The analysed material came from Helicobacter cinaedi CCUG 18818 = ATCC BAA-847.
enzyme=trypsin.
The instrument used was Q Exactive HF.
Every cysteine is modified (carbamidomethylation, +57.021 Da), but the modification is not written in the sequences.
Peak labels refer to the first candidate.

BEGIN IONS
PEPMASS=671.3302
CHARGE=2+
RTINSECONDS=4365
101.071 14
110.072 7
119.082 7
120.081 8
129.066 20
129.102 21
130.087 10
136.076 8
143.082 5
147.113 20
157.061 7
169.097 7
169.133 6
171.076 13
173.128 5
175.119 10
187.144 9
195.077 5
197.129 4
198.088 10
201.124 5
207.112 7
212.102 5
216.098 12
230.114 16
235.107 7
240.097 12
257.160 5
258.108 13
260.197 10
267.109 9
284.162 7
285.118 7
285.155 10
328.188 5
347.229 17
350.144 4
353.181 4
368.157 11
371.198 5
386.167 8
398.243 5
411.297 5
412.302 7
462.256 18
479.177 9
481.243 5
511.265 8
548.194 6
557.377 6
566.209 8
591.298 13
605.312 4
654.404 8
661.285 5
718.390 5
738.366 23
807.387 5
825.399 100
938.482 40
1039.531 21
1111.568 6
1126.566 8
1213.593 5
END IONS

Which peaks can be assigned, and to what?
825.399 [y7] | 938.482 [y8] | 738.366 [y6] | 1039.531 [y9] | 129.102 [y1-H2O] | 147.113 [y1] | 129.066 [b2] | 462.256 [y4] | 347.229 [y3] | 101.071 [a2] | 591.298 [y5] | 216.098 [b3] | 198.088 [b3-H2O] | 130.087 [y1-NH3] | 260.197 [y2] | 479.177 [internal SFED] | 1126.566 [y10] | 386.167 [b5-H2O] | 511.265 [y9-H2O(2+)] | 120.081 [Imm-F] | 235.107 [internal SF] | 285.118 [b4-H2O] | 207.112 [internal SF-CO] | 1213.593 [y11] | 807.387 [y7-H2O] | 173.128 [internal IS-CO] | 201.124 [internal IS]

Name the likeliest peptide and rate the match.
{"GASSTISFEDSIK": "secure, 99%"}

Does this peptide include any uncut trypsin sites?
None.

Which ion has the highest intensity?
The signal at m/z 825.399 corresponds to y7, namely the last 7 residues (SFEDSIK), charge 1+.

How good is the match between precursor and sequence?
The expected m/z is 671.3303, making the error -0.1 ppm.